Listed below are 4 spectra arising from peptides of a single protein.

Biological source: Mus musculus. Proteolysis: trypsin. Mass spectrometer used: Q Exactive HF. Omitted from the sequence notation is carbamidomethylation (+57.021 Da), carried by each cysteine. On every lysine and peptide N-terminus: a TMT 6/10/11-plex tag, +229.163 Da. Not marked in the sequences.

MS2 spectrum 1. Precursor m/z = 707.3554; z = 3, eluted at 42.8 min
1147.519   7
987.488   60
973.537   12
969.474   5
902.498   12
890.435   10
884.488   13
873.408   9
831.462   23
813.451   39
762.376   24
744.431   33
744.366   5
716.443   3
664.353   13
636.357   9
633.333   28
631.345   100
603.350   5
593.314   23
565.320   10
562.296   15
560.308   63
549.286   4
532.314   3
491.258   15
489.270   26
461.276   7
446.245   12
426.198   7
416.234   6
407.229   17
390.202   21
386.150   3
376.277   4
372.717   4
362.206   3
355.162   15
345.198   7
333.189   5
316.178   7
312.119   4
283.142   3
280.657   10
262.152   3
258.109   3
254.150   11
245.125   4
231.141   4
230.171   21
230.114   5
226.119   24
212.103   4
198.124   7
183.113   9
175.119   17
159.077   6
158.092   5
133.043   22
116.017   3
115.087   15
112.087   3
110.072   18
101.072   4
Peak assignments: 101.072 [Q immonium]; 112.087 [R-NH3 immonium]; 133.043 [C(cam) immonium]; 158.092 [y1-NH3]; 159.077 [internal SA]; 175.119 [y1]; 198.124 [internal PQ-CO]; 212.103 [internal SAA-H2O]; 226.119 [internal PQ]; 230.114 [internal SAA]; 230.171 [whole tag]; 245.125 [y2-NH3]; 258.109 [internal QE]; 262.152 [y2]; 333.189 [y3]; 355.162 [internal PQE]; 362.206 [a1]; 386.150 [internal CPQ]; 390.202 [b1]; 426.198 [internal PQEA]; 461.276 [a2]; 489.270 [b2]; 491.258 [y5]; 532.314 [a3]; 560.308 [b3]; 562.296 [y6]; 603.350 [a4]; 631.345 [b4]; 633.333 [y7]; 744.366 [y8-H2O]; 744.431 [b5]; 762.376 [y8]; 813.451 [b6-H2O]; 831.462 [b6]; 873.408 [y9-NH3]; 884.488 [b7-H2O]; 890.435 [y9]; 902.498 [b7]; 969.474 [y10-H2O]; 973.537 [b8]; 987.488 [y10]; 1147.519 [y11]
Call: CVAALSAACPQEAAGTASR
Probability: 99%

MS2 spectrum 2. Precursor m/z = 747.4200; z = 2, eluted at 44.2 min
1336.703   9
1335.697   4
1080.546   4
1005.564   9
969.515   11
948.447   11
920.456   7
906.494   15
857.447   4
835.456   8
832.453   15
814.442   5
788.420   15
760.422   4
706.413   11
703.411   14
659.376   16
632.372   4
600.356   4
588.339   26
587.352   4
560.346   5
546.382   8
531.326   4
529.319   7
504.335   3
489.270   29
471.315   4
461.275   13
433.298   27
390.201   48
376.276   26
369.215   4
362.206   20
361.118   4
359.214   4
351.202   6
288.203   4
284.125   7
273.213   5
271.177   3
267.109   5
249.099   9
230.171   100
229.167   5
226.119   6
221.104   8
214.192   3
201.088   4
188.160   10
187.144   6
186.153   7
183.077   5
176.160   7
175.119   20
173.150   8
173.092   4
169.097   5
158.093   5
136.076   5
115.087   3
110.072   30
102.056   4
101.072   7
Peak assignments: 102.056 [E immonium]; 173.092 [internal AE-CO]; 183.077 [internal AE-H2O]; 201.088 [internal AE]; 230.171 [whole tag]; 361.118 [internal AEC]; 362.206 [a1]; 376.276 [y1]; 390.201 [b1]; 433.298 [y2]; 461.275 [a2]; 489.270 [b2]; 546.382 [y3]; 560.346 [a3]; 588.339 [b3]; 659.376 [b4]; 706.413 [y4]; 760.422 [a5]; 788.420 [b5]; 835.456 [y5]; 906.494 [y6]; 920.456 [a6]; 948.447 [b6]; 1005.564 [y7]
Call: CVVAECIGK
Probability: 99%

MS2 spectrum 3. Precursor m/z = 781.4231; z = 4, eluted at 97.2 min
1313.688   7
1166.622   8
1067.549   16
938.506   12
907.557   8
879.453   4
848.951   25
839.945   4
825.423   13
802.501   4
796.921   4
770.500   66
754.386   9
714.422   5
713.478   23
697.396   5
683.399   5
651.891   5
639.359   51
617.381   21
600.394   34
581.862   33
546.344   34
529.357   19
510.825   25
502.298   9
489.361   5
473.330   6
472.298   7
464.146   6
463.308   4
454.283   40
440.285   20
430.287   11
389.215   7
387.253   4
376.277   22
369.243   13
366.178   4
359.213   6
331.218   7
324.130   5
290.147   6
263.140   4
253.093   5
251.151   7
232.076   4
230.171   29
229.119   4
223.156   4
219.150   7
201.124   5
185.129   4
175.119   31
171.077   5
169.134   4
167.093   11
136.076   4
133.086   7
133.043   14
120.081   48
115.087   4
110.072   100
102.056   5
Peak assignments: 102.056 [E immonium]; 110.072 [H immonium]; 120.081 [F immonium]; 133.043 [C(cam) immonium]; 175.119 [y1]; 185.129 [internal AL]; 201.124 [internal DL-CO]; 223.156 [internal HL-CO]; 229.119 [internal DL]; 230.171 [whole tag]; 232.076 [internal AC]; 251.151 [internal HL]; 253.093 [internal DH]; 290.147 [y2]; 324.130 [internal ADH]; 331.218 [b1]; 366.178 [internal DHL]; 389.215 [y3]; 430.287 [b2]; 454.283 [b7++]; 464.146 [internal CSTD]; 502.298 [y4]; 510.825 [b8++]; 529.357 [b3]; 546.344 [b9++]; 581.862 [b10++]; 600.394 [b4]; 617.381 [b11++]; 639.359 [y5]; 697.396 [b12++]; 713.478 [b5]; 754.386 [y6]; 770.500 [b6]; 825.423 [y7]; 839.945 [b15-H2O++]; 848.951 [b15++]; 907.557 [b7]; 938.506 [y8]; 1067.549 [y9]; 1166.622 [y10]; 1313.688 [y11]
Call: TVVALGHLAAACSTDLFVELADHLVDR
Probability: 99%

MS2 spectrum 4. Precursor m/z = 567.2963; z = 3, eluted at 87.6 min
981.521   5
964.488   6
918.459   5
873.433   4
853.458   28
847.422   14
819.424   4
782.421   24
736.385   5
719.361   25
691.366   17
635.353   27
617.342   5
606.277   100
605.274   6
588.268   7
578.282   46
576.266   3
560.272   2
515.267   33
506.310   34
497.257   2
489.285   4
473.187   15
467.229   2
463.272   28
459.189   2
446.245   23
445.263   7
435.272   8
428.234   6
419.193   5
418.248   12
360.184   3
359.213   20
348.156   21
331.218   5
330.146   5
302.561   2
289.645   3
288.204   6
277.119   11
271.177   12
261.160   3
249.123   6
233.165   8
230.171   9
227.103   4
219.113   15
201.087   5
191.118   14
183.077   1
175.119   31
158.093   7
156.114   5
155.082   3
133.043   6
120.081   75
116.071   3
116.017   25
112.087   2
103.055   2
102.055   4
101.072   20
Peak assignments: 101.072 [Q immonium]; 102.055 [E immonium]; 112.087 [R-NH3 immonium]; 120.081 [F immonium]; 133.043 [C(cam) immonium]; 158.093 [y1-NH3]; 175.119 [y1]; 183.077 [internal EA-H2O]; 191.118 [internal AF-CO]; 201.087 [internal EA]; 219.113 [internal AF]; 230.171 [whole tag]; 233.165 [internal FL-CO]; 249.123 [internal FE-CO]; 261.160 [internal FL]; 271.177 [y2-NH3]; 277.119 [internal FE]; 288.204 [y2]; 330.146 [internal AFE-H2O]; 331.218 [a1]; 348.156 [internal AFE]; 359.213 [b1]; 418.248 [a2]; 419.193 [internal AFEA]; 428.234 [b2-H2O]; 435.272 [y3]; 446.245 [b2]; 489.285 [y4-NH3]; 506.310 [y4]; 578.282 [a3]; 588.268 [b3-H2O]; 606.277 [b3]; 617.342 [y5-H2O]; 635.353 [y5]; 691.366 [a4]; 719.361 [b4]; 782.421 [y6]; 819.424 [a5]; 847.422 [b5]; 853.458 [y7]; 918.459 [b6]; 964.488 [y8-NH3]; 981.521 [y8]
Call: ESCLQAFEAFLR
Probability: 99%

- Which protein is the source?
  Cullin-associated NEDD8-dissociated protein 2 (Cand2, Q6ZQ73).

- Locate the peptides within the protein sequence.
  TVVALGHLAAACSTDLFVELADHLVDR (195-221), ESCLQAFEAFLR (276-287), CVAALSAACPQEAAGTASR (806-824), CVVAECIGK (953-961).

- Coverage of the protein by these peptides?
  Sequence coverage is 5% (67 of 1235 residues).